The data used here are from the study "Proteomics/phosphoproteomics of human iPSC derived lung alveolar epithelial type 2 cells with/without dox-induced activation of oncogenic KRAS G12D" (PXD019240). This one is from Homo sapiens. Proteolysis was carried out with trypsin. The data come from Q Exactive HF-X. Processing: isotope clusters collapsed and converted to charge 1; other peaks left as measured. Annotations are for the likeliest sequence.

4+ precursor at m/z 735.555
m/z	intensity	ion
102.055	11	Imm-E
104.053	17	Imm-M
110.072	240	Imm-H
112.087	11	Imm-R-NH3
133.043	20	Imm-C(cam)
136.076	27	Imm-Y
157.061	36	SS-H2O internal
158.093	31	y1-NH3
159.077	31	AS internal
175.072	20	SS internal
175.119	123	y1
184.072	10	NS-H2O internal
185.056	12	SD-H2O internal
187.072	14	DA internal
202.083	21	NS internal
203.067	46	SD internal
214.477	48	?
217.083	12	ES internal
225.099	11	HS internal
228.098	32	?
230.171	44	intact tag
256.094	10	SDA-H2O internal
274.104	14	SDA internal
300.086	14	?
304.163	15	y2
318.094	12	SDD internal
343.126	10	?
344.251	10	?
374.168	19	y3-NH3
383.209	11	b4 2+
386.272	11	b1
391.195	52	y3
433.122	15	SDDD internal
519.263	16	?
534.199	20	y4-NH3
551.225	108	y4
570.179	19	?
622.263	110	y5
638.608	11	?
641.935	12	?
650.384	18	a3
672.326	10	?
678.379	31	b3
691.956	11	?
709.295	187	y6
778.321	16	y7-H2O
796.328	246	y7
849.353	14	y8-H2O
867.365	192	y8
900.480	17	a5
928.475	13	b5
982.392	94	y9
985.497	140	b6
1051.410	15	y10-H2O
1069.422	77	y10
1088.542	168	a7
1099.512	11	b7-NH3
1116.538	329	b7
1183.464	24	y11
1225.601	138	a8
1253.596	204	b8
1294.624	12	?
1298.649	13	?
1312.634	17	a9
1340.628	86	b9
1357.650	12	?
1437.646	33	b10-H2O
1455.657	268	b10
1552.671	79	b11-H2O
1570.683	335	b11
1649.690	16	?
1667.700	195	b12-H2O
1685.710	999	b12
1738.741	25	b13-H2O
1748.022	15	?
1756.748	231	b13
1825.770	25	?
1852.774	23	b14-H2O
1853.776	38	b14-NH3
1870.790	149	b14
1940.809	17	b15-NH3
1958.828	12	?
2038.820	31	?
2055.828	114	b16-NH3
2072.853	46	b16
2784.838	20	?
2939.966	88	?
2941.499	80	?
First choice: (tmt)-RYESYGMHSDDDANSDASSAC(cam)SER 99%
Mods: a TMT 6/10/11-plex tag on the N-terminus and carbamidomethylation on C21
Elemental formula: C113[13C]4H176N35[15N]O49S2
Protein match: CLIP-associating protein 2 (CLASP2, O75122)
Residues: 613-636
Organism: Homo sapiens
Stretches of unproven order: Y2-E3